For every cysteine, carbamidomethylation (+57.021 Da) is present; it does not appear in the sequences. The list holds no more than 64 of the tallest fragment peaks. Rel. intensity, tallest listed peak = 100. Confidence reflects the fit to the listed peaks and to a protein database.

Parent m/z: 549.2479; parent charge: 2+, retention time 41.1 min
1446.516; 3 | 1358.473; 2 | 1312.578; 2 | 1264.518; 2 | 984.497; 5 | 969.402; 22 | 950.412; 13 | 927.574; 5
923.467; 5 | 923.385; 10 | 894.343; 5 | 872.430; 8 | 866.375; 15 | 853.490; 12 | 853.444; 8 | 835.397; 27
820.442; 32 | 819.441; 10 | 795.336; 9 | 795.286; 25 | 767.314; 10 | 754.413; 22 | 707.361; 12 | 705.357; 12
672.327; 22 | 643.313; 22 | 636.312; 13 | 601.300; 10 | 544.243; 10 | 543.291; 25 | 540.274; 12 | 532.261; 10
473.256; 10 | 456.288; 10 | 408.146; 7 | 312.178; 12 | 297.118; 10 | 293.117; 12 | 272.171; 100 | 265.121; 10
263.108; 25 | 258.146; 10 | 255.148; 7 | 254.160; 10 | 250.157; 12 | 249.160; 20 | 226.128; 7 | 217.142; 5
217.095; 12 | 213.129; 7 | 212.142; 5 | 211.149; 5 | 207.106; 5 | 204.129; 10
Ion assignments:
- 254.160: y2-H2O
- 255.148: y2-NH3
- 263.108: b2
- 272.171: y2
- 543.291: y5
- 672.327: y6
- 835.397: y7
- 923.385: b8
- 950.412: y8
Leading candidate: FDYEGVDPR (confident, 99%)
Formula: C49H68N12O17
Matched intensity: 34%
Measured neutral mass: 1096.481 Da

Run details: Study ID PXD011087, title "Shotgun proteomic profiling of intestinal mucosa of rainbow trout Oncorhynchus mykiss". Sample origin: Oncorhynchus mykiss. Conditions of this sample: material: posterior intestinal mucosa; treatment: Yersinia ruckeri biotype 1 (CSF007-82) bath exposure; time: 3 days post exposure; extract: FASP tryptic digest. The proteins underwent trypsin digestion. Instrument = TripleTOF 5600.